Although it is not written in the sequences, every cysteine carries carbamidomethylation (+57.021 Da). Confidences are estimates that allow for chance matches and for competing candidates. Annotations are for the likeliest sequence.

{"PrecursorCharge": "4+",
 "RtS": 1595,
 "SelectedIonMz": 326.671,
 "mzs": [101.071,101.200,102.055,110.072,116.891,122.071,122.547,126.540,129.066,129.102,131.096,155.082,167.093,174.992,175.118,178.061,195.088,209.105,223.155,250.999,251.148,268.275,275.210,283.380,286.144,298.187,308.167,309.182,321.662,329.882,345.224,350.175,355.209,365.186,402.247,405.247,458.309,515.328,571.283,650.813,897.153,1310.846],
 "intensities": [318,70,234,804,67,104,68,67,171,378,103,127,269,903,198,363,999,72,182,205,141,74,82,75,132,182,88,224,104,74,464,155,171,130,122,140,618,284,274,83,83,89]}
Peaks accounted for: 355.21 [y3 +HAK] | 571.28 [y5 +SE] | 286.14 [y5^2] | 321.66 [y6^2 +A] | 350.18 [y7^2 +G] | 405.25 [b3 +KYI] | 129.10 [y1-H2O] | 102.06 [immonium E] | 110.07 [immonium H]
Interpretation: KYIEAGASEHAK (0.90)
Formula: C57H90N16O19
Cleavages seen: 5 of 11
Observed mass: 1302.655 Da
Order not fixed by the main ion series: K1-I3, E4-A5, S8-E9, H10-K12

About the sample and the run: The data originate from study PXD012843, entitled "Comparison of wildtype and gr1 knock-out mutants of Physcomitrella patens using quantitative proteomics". The sample was prepared from Physcomitrium patens. The sample: material: protonema; treatment: low light; mixed genotypes: wild type background (plastid roGFP2 sensor line) and gr1 knockout. Digest: trypsin. Tandem mass spectra were obtained on Q Exactive by means of HCD fragmentation.